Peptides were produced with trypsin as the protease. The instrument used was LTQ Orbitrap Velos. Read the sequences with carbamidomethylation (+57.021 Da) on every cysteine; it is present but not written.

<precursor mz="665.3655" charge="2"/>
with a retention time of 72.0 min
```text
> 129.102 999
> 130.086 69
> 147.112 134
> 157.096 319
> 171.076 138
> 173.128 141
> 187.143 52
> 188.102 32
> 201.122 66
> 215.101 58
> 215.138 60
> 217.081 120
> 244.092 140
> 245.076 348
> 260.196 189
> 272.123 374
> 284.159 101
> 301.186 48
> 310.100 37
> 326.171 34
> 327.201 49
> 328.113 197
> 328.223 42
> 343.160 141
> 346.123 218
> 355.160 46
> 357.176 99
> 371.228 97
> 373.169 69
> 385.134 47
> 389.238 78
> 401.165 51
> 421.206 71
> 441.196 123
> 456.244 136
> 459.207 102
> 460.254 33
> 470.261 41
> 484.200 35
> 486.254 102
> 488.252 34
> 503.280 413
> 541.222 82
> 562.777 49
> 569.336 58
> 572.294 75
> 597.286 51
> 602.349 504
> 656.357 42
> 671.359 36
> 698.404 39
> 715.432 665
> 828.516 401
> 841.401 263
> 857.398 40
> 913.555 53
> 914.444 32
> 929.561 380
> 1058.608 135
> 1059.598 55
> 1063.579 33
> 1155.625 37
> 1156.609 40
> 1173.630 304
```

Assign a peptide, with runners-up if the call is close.
GVN(+0.98)ETLLVNELK (near certain, 99%)

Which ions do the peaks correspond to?
m/z 147.112: y1
m/z 260.196: y2
m/z 389.238: y3
m/z 503.280: y4
m/z 602.349: y5
m/z 715.432: y6
m/z 828.516: y7
m/z 929.561: y8
m/z 1058.608: y9
m/z 1173.630: y10
m/z 157.096: b2
m/z 272.123: b3
m/z 401.165: b4
m/z 130.086: y1-NH3
m/z 371.228: y3-H2O
m/z 486.254: y4-NH3
m/z 698.404: y6-NH3
m/z 1155.625: y10-H2O
m/z 1156.609: y10-NH3
m/z 484.200: b5-H2O
m/z 597.286: b6-H2O
m/z 129.102: a2
m/z 373.169: a4
m/z 656.357: parent-H2O++
m/z 187.143: internal-TL-CO
m/z 215.101: internal-VN(+0.98)
m/z 215.138: internal-TL
m/z 217.081: internal-N(+0.98)E-CO
m/z 244.092: internal-NE
m/z 245.076: internal-N(+0.98)E
m/z 327.201: internal-LVN
m/z 328.113: internal-N(+0.98)ET-H2O
m/z 328.223: internal-TLL
m/z 343.160: internal-VNE
m/z 346.123: internal-N(+0.98)ET
m/z 357.176: internal-NEL
m/z 456.244: internal-LVNE
m/z 459.207: internal-N(+0.98)ETL

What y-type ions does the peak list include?
y1, y2, y3, y4, y5, y6, y7, y8, y9 and y10.

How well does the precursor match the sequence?
The deviation from the calculated m/z of 665.3666 is -1.7 ppm.

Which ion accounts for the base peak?
The ion at m/z 129.102 is a2, corresponding to the first 2 residues (GV), charge 1+, minus CO.

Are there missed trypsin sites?
There are none.